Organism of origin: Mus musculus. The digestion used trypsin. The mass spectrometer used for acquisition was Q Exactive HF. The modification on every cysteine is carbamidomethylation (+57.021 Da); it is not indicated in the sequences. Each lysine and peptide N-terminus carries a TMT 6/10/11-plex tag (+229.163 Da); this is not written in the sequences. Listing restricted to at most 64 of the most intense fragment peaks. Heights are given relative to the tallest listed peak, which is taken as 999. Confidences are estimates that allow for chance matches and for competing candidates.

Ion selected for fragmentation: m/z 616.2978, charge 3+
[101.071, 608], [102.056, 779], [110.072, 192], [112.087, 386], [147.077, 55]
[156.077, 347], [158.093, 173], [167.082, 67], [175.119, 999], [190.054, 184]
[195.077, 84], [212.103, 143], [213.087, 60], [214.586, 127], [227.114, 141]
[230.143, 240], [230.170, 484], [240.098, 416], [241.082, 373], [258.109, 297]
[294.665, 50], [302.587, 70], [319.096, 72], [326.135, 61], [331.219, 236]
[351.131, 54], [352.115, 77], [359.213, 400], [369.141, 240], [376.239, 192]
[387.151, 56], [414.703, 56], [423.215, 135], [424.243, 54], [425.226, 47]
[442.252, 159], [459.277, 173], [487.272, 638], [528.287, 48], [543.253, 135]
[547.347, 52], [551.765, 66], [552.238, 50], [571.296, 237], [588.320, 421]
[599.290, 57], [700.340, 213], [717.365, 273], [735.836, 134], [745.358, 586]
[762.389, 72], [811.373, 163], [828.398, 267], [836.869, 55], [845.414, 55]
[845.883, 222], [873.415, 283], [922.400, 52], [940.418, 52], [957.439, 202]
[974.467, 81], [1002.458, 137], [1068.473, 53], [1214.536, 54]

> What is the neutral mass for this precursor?
It comes to 1845.872 Da, via (m/z − 1.00728) × 3.

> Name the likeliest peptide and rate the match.
EQEEQEQEEQRR
Chance of being right: 99%
Close rivals: none

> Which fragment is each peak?
Q immonium (101.071), E immonium (102.056), R-NH3 immonium (112.087), y1-NH3 (158.093), y1 (175.119), y3^2 (230.143), tag ion (230.170), int QE-H2O (240.098), int QE (258.109), y4^2 (294.665), y2 (331.219), b1 (359.213), int QEE-H2O (369.141), int QEE (387.151), y6-NH3^2 (414.703), y6^2 (423.215), y3-NH3 (442.252), y3 (459.277), b2 (487.272), y8-NH3^2 (543.253), y8^2 (551.765), y4-NH3 (571.296), y4 (588.320), b3-NH3 (599.290), y5-NH3 (700.340), y5 (717.365), y11-H2O^2 (735.836), b4 (745.358), y6-NH3 (828.398), y6 (845.414), b5 (873.415), y7-NH3 (957.439), y7 (974.467), b6 (1002.458), y9-NH3 (1214.536)

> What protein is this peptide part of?
tRNA endonuclease ANKZF1 (Ankzf1, Q80UU1), residues 659 to 670.